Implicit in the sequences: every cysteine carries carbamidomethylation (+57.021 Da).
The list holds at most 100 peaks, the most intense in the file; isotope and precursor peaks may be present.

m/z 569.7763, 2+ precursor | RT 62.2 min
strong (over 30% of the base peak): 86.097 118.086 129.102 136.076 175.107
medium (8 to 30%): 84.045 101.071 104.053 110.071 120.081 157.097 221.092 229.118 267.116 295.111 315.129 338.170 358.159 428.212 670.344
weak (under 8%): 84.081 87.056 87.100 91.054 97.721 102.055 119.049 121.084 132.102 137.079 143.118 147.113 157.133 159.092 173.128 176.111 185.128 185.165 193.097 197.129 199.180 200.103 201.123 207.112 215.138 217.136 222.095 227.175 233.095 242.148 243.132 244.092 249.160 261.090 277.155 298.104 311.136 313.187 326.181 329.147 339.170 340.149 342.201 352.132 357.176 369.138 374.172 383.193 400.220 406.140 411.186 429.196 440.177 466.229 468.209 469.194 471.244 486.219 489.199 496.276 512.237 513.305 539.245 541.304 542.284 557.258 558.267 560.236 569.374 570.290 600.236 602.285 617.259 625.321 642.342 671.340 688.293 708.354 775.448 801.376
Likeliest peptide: IAQDLEMYGV
Est. probability: 0.98
Modifications: none | Molecular formula: C50H79N11O17S | Monoisotopic mass: 1137.5376 Da | Error: +0.4 ppm | Intensity explained: 68% | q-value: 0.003 | Cleavage: one end was not made by the enzyme | Stretches of unproven order: I1-A2, L5-E6
Marked peaks:
118.086  y_1
175.107  y_2
338.170  y_3
185.128  b_2
313.187  b_3
428.212  b_4
670.344  b_6
801.376  b_7
157.097  y_2-H2O
411.186  b_4-NH3
157.133  a_2
400.220  a_4
642.342  a_6
193.097  YG-CO internal
200.103  AQ internal
201.123  DL-CO internal
215.138  LE-CO internal
221.092  YG internal
229.118  DL internal
233.095  EM-CO internal
243.132  LE internal
244.092  QD internal
261.090  EM internal
267.116  MY-CO internal
295.111  MY internal
315.129  AQD internal
340.149  DLE-H2O internal
352.132  MYG internal
357.176  QDL internal
358.159  DLE internal
374.172  LEM internal
486.219  QDLE internal
489.199  DLEM internal
84.045  immonium E-H2O
86.097  immonium L/I
101.071  immonium Q
102.055  immonium E
104.053  immonium M
136.076  immonium Y
87.100  immonium L/I isotope
137.079  immonium Y isotope
176.111  y_2 isotope
222.095  YG internal isotope

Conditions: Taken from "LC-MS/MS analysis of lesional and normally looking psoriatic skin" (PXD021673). The sample was sourced from Homo sapiens. Proteins were digested with trypsin. MS instrument: Q Exactive | fragmentation: HCD.